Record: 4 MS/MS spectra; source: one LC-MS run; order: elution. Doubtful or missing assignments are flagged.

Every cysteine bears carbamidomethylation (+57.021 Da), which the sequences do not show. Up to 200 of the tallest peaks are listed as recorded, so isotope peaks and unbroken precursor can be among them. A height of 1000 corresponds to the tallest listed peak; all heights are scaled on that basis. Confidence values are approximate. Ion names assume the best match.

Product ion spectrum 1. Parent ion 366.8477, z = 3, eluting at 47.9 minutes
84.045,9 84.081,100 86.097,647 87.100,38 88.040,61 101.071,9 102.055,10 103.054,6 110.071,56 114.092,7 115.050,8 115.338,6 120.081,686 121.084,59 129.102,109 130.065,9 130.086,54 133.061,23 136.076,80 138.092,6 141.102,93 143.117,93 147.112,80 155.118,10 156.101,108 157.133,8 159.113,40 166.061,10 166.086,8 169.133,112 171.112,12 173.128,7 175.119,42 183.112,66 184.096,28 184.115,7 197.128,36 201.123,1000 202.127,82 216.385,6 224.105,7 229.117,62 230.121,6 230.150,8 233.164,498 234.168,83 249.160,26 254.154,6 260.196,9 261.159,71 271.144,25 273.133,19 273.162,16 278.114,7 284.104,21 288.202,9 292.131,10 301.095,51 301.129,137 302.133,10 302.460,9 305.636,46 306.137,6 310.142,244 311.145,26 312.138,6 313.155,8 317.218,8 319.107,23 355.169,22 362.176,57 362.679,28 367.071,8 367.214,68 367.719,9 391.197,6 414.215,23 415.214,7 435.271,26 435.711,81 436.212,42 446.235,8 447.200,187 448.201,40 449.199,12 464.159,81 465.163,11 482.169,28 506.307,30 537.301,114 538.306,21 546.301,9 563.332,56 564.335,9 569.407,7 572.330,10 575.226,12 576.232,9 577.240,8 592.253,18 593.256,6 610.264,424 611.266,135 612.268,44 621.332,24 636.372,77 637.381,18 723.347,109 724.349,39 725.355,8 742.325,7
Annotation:
immonium E-18: 84.045
immonium K-17: 84.081
immonium L/I: 86.097
immonium L/I M+1: 87.100
immonium E: 102.055
y1-18: 129.102
y1-17: 130.086
immonium Y: 136.076
y1: 147.112
y2: 261.159
b3: 447.200
b3 M+1: 448.201
b4-18: 592.253
b4-18 M+1: 593.256
b4: 610.264
b4 M+1: 611.266
b4 M+2: 612.268
Assignment: WIM[+15.9949]YVENK [low]

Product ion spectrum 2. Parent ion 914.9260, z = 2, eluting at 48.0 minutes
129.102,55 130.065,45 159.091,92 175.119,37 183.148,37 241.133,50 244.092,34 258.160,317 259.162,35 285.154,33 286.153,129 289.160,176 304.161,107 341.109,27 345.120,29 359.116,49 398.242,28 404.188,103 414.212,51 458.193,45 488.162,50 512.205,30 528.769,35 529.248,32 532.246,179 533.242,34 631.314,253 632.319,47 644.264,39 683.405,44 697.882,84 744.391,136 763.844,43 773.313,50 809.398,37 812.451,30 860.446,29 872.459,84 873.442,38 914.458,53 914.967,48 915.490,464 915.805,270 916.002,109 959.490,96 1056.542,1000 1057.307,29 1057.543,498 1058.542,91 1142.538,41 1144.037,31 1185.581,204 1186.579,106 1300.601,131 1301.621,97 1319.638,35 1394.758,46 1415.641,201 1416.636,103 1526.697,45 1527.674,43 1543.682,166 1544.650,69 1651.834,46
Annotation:
immonium W: 159.091
y1: 175.119
internal QD: 244.092
a2: 258.160
a2 M+1: 259.162
b2: 286.153
y2: 289.160
internal QDD: 359.116
y3: 404.188
b3: 414.212
internal QDDE: 488.162
b4-17: 512.205
y10^2: 528.769
b4: 529.248
y4: 532.246
y5: 631.314
y5 M+1: 632.319
b5: 644.264
y6: 744.391
y14-17^2: 763.844
b6: 773.313
y8: 872.459
y9: 959.490
y10: 1056.542
y10 M+1: 1057.543
y10 M+2: 1058.542
y11: 1185.581
y11 M+1: 1186.579
y12: 1300.601
y13: 1415.641
y13 M+1: 1416.636
y14-17: 1526.697
y14: 1543.682
Assignment: WVQDDEPSGAIVQDNR [very high]
Modified residues: none
Precursor error: -0.7 ppm
Matched intensity: 69%

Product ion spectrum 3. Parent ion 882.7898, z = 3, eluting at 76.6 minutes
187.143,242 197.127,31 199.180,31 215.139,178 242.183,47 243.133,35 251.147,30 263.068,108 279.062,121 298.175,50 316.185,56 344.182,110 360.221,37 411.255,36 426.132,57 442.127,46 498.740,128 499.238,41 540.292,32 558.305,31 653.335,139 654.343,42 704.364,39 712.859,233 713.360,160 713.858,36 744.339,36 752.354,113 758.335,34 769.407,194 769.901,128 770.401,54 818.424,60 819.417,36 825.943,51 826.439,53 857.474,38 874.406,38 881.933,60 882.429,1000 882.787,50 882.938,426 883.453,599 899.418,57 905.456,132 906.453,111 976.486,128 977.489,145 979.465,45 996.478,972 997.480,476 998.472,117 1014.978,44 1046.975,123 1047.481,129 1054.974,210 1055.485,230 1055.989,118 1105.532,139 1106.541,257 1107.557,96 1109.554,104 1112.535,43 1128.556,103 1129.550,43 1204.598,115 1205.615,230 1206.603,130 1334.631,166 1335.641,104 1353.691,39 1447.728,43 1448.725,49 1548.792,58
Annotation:
b2: 242.183
y9^2: 498.740
y9^2 M+1: 499.238
b13^2: 712.859
b13^2 M+1: 713.360
b13^2 M+2: 713.858
y7: 752.354
b14^2: 769.407
b15^2: 825.943
b15^2 M+1: 826.439
parent^3: 882.787
y8: 899.418
y9-17: 979.465
y9: 996.478
y9 M+1: 997.480
y10: 1109.554
b9: 1128.556
b9 M+1: 1129.550
y11-17: 1205.615
b12: 1353.691
Assignment: IKEWVDKNDPGAALIPFSGAFENK [high]
Modified residues: none
Precursor error: -0.5 ppm
Matched intensity: 32%

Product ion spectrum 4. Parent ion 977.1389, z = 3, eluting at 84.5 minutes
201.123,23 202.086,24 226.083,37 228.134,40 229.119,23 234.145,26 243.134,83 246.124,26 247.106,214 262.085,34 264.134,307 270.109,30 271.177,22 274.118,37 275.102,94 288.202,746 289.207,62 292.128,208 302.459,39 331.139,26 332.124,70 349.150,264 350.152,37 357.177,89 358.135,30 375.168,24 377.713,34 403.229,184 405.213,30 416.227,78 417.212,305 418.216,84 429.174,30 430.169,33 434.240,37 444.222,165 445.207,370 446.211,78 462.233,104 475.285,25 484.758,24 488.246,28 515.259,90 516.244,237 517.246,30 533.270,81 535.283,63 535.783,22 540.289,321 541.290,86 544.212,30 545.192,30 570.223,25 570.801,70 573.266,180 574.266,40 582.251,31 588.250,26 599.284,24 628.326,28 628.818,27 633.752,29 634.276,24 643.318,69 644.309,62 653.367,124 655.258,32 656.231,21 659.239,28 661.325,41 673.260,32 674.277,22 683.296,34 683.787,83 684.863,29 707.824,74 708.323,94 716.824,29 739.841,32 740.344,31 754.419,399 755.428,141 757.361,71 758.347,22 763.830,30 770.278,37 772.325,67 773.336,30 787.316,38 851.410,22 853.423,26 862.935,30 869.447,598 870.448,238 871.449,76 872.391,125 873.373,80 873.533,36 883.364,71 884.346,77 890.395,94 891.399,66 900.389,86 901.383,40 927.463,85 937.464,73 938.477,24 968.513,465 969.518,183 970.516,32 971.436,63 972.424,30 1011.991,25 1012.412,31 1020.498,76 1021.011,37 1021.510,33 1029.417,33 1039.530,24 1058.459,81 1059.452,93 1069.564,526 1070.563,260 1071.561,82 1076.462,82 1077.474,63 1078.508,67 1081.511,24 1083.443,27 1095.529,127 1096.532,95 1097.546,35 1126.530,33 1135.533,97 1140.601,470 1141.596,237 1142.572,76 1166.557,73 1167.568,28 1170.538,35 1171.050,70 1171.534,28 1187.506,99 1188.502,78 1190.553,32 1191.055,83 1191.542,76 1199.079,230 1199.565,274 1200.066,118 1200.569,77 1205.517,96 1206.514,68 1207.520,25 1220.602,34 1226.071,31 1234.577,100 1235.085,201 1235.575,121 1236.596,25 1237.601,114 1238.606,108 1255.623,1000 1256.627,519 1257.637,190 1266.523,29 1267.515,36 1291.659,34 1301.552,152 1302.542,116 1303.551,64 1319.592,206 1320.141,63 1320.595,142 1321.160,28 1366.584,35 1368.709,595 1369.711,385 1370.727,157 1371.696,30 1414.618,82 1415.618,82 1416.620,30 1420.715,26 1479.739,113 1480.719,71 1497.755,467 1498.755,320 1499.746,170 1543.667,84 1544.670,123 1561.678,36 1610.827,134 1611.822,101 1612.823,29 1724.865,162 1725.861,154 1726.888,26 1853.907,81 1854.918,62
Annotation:
internal TV: 201.123
internal NL: 228.134
internal ID: 229.119
internal LE: 243.134
a2: 264.134
y2-17: 271.177
b2-18: 274.118
b2-17: 275.102
y2: 288.202
y2 M+1: 289.207
b2: 292.128
b3-18: 331.139
b3-17: 332.124
b3: 349.150
b3 M+1: 350.152
internal ENL: 357.177
internal GAND: 358.135
y6^2: 377.713
y3: 403.229
internal YGLA: 405.213
internal WEN: 430.169
a4: 434.240
b4-18: 444.222
b4-17: 445.207
b4-17 M+1: 446.211
b4: 462.233
y8^2: 484.758
b5-18: 515.259
b5-17: 516.244
b5-17 M+1: 517.246
b5: 533.270
y9^2: 535.283
y9^2 M+1: 535.783
y4: 540.289
y4 M+1: 541.290
y10^2: 570.801
b6-17: 573.266
b6-17 M+1: 574.266
y11^2: 628.326
b7-18: 643.318
b7-17: 644.309
y5: 653.367
b7: 661.325
y12^2: 684.863
y6: 754.419
y6 M+1: 755.428
b8-18: 757.361
b8-17: 758.347
y15^2: 862.935
y7: 869.447
y7 M+1: 870.448
y7 M+2: 871.449
b9-18: 872.391
b9-17: 873.373
b9: 890.395
b9 M+1: 891.399
y16^2: 927.463
y8: 968.513
y8 M+1: 969.518
y8 M+2: 970.516
y17-17^2: 1011.991
y17^2: 1020.498
b10-18: 1058.459
b10-17: 1059.452
y9: 1069.564
y9 M+1: 1070.563
y9 M+2: 1071.561
b10: 1076.462
b10 M+1: 1077.474
y19-17^2: 1126.530
y10: 1140.601
y10 M+1: 1141.596
y20^2: 1170.538
b11-18: 1187.506
b11-18 M+1: 1188.502
y21-17^2: 1190.553
y21-17^2 M+1: 1191.055
y21^2: 1199.079
b11: 1205.517
b11 M+1: 1206.514
b11 M+2: 1207.520
y22-17^2: 1226.071
y22^2: 1234.577
y22^2 M+1: 1235.085
y11-18: 1237.601
y11-18 M+1: 1238.606
y11: 1255.623
y11 M+1: 1256.627
y11 M+2: 1257.637
b12-18: 1301.552
y12: 1368.709
y12 M+1: 1369.711
b13-18: 1414.618
b13-17: 1415.618
b13-17 M+1: 1416.620
y13-18: 1479.739
y13-17: 1480.719
y13: 1497.755
y13 M+1: 1498.755
y13 M+2: 1499.746
b14-18: 1543.667
b14-17: 1544.670
b14: 1561.678
y14: 1610.827
y14 M+1: 1611.822
y14 M+2: 1612.823
y15: 1724.865
y15 M+1: 1725.861
y16: 1853.907
y16 M+1: 1854.918
Assignment: QYGLAGANDWENLEIDATVDTIHDLR [very high]
Modified residues: none
Precursor error: +2.0 ppm
Matched intensity: 76%

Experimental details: The sample comes from Nasonia vitripennis. The protease here was trypsin. Spectra were acquired on Q Exactive HF.